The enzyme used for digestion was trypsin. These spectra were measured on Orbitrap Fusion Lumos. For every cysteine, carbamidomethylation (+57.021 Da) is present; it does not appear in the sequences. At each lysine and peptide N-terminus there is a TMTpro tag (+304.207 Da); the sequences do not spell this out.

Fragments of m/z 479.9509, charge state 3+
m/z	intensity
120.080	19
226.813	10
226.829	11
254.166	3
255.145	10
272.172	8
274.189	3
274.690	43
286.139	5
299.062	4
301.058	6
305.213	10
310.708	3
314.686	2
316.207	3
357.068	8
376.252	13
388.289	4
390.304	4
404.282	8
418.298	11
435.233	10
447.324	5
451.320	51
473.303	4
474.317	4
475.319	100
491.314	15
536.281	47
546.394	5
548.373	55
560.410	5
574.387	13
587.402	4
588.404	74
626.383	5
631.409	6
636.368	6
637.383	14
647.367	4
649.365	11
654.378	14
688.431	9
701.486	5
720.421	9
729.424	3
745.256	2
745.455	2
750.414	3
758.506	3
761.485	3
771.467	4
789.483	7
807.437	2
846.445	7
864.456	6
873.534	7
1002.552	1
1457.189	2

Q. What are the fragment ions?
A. 255.145: y2-NH3, 272.172: y2, 305.213: whole tag, 390.304: a1, 418.298: b1, 435.233: y3, 447.324: a2, 475.319: b2, 536.281: y4, 546.394: a3, 574.387: b3, 631.409: b4, 649.365: y5, 688.431: b5, 750.414: y6, 761.485: a6, 771.467: b6-H2O, 789.483: b6, 807.437: y7, 846.445: y8-H2O, 864.456: y8

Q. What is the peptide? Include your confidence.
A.
* IGVGGTITYPR, 99%

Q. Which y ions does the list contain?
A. y2, y3, y4, y5, y6, y7 and y8.

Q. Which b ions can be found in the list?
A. b1, b2, b3, b4, b5 and b6.

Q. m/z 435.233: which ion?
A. At m/z 435.233: y3, corresponding to the last 3 residues (YPR), charge 1+.

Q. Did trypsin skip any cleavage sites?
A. No missed sites.